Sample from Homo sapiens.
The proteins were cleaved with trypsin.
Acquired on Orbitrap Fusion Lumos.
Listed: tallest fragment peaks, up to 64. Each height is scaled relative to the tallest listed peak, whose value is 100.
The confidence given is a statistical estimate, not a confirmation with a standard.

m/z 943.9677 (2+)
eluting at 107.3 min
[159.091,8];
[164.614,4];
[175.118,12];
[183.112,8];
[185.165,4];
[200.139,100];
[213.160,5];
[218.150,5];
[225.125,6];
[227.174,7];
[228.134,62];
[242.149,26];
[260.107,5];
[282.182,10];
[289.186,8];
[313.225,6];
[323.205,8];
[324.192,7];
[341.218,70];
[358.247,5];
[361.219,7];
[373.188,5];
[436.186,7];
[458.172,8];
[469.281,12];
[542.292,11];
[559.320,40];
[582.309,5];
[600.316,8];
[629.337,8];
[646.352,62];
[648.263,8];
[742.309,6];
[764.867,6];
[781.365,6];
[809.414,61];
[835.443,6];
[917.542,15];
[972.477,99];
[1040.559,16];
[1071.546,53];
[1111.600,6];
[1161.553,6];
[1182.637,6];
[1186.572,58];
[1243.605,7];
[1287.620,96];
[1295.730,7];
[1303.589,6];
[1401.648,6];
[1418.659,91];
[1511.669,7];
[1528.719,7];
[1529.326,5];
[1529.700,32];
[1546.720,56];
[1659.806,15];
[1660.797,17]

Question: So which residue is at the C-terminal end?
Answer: It is arginine (R).

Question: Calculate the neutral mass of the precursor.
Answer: Neutral mass = 2 × (m/z − 1.00728) = 1885.921 Da.

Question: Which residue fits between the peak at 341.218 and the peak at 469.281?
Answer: The difference is 128.063, which corresponds to glutamine (Q), residue mass 128.059.

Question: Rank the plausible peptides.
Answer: NLLQMTDVYYSPTSVR [99%]

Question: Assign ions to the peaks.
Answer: {"175.118": "y1", "361.219": "y3", "559.320": "y5", "646.352": "y6", "809.414": "y7", "972.477": "y8", "1071.546": "y9", "1186.572": "y10", "1287.620": "y11", "1418.659": "y12", "1546.720": "y13", "1659.806": "y14", "228.134": "b2", "341.218": "b3", "469.281": "b4", "600.316": "b5", "542.292": "y5-NH3", "1528.719": "y13-H2O", "1529.700": "y13-NH3", "323.205": "b3-H2O", "324.192": "b3-NH3", "582.309": "b5-H2O", "200.139": "a2", "313.225": "a3", "227.174": "LL internal", "242.149": "LQ internal", "260.107": "QM internal", "373.188": "LQM internal", "1660.797": "y14 isotope"}

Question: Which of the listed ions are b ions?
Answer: b2, b3, b4 and b5.